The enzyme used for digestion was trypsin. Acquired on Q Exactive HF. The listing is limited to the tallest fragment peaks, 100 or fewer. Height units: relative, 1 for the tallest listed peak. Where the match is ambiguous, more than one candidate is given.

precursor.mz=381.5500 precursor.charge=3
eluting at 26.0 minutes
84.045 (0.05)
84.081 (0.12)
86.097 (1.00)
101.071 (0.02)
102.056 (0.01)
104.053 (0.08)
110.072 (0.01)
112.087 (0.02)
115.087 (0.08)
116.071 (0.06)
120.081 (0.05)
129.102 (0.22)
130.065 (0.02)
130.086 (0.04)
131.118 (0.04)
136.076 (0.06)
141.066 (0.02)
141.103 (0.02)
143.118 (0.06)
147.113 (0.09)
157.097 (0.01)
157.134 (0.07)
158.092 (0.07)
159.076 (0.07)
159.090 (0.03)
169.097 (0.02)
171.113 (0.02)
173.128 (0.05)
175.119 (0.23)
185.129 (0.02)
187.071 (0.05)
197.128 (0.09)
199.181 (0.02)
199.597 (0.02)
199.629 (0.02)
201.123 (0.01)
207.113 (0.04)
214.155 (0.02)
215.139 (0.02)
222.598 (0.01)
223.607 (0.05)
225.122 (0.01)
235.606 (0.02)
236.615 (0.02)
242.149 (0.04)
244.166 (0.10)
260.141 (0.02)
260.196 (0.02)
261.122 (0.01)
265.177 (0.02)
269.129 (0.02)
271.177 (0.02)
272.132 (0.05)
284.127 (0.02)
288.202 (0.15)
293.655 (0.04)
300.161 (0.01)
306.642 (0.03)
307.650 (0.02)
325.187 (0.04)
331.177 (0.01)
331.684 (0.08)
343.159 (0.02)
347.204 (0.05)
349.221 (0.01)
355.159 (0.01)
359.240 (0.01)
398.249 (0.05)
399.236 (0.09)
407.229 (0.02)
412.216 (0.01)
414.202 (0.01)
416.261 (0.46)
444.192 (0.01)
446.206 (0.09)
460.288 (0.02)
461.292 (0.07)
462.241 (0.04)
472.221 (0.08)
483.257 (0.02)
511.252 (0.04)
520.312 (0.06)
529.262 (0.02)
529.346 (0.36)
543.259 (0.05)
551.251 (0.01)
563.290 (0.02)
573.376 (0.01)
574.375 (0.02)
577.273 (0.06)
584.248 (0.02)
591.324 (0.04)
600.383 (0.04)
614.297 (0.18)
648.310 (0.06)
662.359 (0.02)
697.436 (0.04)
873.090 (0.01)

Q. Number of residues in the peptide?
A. The peptide is 10 residues long.

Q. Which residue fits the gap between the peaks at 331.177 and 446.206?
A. A difference of 115.029 is observed; it matches aspartate (D), residue mass 115.027.

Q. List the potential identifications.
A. MKADPAIQLR (very high, 98%)

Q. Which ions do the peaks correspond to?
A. 86.097 -> imm(L/I), 416.261 -> y3+, 529.346 -> y4+, 175.119 -> y1+, 614.297 -> b6+, 288.202 -> y2+, 84.081 -> imm(K-NH3), 446.206 -> b4+, 399.236 -> y3-NH3+, 104.053 -> imm(M), 157.134 -> int AI-CO, 158.092 -> y1-NH3+, 159.076 -> int AD-CO, 543.259 -> b5+, 187.071 -> int AD, 398.249 -> y3-H2O+, 223.607 -> b4++, 84.045 -> imm(Q-NH3), 272.132 -> b5++, 600.383 -> y5+, 697.436 -> y6+, 242.149 -> int IQ, 307.650 -> b6++, 169.097 -> int PA, 271.177 -> y2-NH3+, 214.155 -> int IQ-CO, 101.071 -> imm(Q), 185.129 -> int AI, 141.103 -> int PA-CO, 112.087 -> imm(R-NH3), 265.177 -> y4++, 260.141 -> b2+, 349.221 -> y6++, 355.159 -> int ADPA, 331.177 -> b3+, 412.216 -> int KADP

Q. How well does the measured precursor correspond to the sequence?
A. Theoretical m/z = 381.5499, thus error = +0.4 ppm.